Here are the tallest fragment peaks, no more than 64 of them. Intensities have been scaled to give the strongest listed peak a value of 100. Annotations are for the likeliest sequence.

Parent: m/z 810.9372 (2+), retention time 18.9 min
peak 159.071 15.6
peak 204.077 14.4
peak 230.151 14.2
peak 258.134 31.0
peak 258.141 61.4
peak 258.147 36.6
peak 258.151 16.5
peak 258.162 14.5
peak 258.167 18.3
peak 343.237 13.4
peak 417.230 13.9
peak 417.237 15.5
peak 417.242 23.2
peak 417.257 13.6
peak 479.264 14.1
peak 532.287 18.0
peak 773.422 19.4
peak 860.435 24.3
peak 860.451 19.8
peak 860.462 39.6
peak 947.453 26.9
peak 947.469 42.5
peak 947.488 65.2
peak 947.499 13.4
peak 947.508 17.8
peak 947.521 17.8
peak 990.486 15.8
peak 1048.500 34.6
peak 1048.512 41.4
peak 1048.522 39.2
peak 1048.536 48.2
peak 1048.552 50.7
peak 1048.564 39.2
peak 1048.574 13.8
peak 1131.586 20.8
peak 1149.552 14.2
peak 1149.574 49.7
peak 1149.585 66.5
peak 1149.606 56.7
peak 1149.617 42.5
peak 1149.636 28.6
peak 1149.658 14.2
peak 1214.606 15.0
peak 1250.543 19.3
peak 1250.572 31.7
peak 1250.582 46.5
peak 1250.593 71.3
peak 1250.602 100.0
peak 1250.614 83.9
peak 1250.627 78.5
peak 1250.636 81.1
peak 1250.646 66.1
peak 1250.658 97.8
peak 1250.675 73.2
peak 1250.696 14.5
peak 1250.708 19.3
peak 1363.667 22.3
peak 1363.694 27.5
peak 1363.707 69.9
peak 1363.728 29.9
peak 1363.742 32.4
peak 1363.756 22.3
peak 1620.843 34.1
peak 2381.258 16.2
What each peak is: b(2) 159.071 | a(3) 230.151 | b(3) 258.147 | int. ITTT 417.237 | y(3) 417.242 | y(4) 532.287 | y(6) 773.422 | y(7) 860.451 | y(8) 947.488 | y(9) 1048.522 | y(10)-H2O 1131.586 | y(10) 1149.574 | y(11) 1250.627 | y(12) 1363.707 | parent 1620.843
Peptide: TGVITTTSSQLDREL (prob. 0.99)
Mods: none; Molecular formula: C67H117N19O27; Bond coverage: 10 of 14; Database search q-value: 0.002; Protein match: Desmocollin-2 (DSC2, Q02487); Residues: 301-315; Neutral mass: 1619.860 Da; Order not shown by the fragments: T1-G2, Q10-L11, R13-L15

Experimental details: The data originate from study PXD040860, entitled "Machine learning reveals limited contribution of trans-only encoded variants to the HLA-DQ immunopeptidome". Sample origin: Homo sapiens. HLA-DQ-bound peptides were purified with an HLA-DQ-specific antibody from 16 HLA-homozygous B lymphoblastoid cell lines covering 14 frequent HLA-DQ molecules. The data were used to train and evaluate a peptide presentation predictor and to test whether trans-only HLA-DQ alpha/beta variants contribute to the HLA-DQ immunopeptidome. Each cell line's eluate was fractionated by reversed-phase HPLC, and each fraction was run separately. The sample: run type: fraction series; strain: IHW09060; material: HLA-homozygous B lymphoblastoid cells; medium: RPMI with 15% fetal bovine serum and sodium pyruvate; extract: HLA-DQ-bound peptides (SPVL3 antibody affinity eluate); fraction: RP-HPLC fraction 21. Enzyme field: none; sample not digested. What were the spectra measured on? TripleTOF 5600.